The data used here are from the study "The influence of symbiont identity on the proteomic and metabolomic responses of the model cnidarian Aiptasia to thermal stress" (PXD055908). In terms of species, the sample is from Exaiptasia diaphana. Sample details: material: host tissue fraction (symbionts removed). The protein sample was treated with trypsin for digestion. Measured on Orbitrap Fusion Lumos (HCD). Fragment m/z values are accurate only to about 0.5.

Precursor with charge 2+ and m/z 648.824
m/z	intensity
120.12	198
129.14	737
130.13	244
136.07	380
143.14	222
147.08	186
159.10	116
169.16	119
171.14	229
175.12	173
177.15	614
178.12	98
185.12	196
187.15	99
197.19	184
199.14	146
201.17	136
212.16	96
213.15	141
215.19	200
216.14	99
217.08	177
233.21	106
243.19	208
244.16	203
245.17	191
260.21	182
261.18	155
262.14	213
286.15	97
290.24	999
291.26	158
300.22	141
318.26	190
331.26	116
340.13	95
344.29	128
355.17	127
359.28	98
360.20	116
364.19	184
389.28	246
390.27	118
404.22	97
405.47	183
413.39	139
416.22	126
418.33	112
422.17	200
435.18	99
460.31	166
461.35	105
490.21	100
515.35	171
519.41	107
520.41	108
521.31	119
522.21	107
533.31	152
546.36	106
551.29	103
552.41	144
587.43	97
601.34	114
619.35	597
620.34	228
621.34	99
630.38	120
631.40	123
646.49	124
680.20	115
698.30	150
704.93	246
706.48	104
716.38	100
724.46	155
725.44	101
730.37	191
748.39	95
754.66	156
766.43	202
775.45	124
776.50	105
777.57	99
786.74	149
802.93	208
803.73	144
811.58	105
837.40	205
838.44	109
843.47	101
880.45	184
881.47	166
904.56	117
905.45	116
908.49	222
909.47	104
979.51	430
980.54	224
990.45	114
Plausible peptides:
* [+57.0215]-FIAAAFPSAC[+57.0215]GK [80%]
Fragment annotation: y1 = 147.08, y3 = 364.19, y4 = 435.18, y6 = 619.35, y7 = 766.43, y8 = 837.40, y9 = 908.49, y10 = 979.51, b2 = 318.26, b3 = 389.28, b4 = 460.31, b7 = 775.45, y1-H2O = 129.14, y2-NH3 = 187.15, y6-H2O = 601.34, y7-H2O = 748.39, b2-H2O = 300.22, a1 = 177.15, a2 = 290.24, imm(F) = 120.12, y6 M+1 = 620.34, y8 M+1 = 838.44, y9 M+1 = 909.47, y10 M+1 = 980.54